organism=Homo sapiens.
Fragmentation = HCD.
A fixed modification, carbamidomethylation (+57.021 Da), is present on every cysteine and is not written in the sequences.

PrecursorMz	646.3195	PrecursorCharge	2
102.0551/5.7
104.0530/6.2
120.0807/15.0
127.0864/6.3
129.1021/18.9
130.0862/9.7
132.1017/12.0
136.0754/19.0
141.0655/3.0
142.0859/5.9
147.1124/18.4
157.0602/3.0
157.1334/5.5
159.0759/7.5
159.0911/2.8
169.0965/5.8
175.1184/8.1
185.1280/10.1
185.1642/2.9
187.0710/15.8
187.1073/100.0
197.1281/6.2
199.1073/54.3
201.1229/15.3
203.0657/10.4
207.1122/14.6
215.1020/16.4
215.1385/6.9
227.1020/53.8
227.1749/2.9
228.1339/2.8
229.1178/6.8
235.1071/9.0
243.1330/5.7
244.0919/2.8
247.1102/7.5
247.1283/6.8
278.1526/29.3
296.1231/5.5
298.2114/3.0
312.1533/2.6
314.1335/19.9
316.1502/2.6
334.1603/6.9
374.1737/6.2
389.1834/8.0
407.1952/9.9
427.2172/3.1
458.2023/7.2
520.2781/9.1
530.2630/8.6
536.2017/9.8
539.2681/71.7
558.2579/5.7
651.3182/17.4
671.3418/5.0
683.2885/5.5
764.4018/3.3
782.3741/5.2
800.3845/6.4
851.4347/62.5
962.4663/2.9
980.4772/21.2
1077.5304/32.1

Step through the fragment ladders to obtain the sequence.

From precursor m/z 646.3195 and charge 2+, the neutral mass comes to 1290.624 Da.

y-ion ladder, read starting at the C-terminus, from H2O plus a proton (19.018):
y1 147.1124: +128.0946 = K
y2 278.1526: +131.0402 = M
y3 407.1952: +129.0426 = E
y4 520.2781: +113.0829 = L/I
y5 651.3182: +131.0401 = M
y6 764.4018: +113.0836 = L/I
y7 851.4347: +87.0329 = S
y8 980.4772: +129.0425 = E
y9 1077.5304: +97.0532 = P
Final y -> MH+: 214.10 = maybe D + V; order not shown

b fragments, read from the N-terminus, starting with one proton (1.007):
b2 215.1020: +214.0947 = maybe D + V; order not shown
b3 312.1533: +97.0513 = P

What the steps support is {214.0947}PESLMLEMK; they leave the rest open. Read L as L or I.

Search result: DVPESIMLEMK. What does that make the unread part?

The gap of 214.0947 is DV, calculated 214.095.
Total: 1290.620 Da calculated, 1290.624 Da from the precursor.

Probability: 99%
What each peak is: {"a(2)": 187.1073, "y(9)²⁺": 539.2681, "y(7)": 851.4347, "internal-PE-CO": 199.1073, "internal-PE": 227.1020, "y(9)": 1077.5304, "y(2)": 278.1526, "y(8)": 980.4772, "internal-PES": 314.1335, "y(1)-H2O": 129.1021, "y(1)": 147.1124, "y(5)": 651.3182, "b(2)": 215.1020, "internal-SI": 201.1229, "y(3)": 407.1952, "y(1)-NH3": 130.0862, "y(4)": 520.2781, "y(9)-H2O²⁺": 530.2630, "y(3)-H2O": 389.1834, "internal-LE-CO": 215.1385, "M immonium": 104.0530, "internal-VP": 197.1281, "internal-MLE": 374.1737, "E immonium": 102.0551, "internal-LE": 243.1330, "internal-PESIM": 558.2579, "internal-PES-H2O": 296.1231, "internal-PESIML": 671.3418, "y(6)": 764.4018, "internal-PESI": 427.2172, "y(8)-H2O": 962.4663, "b(3)": 312.1533}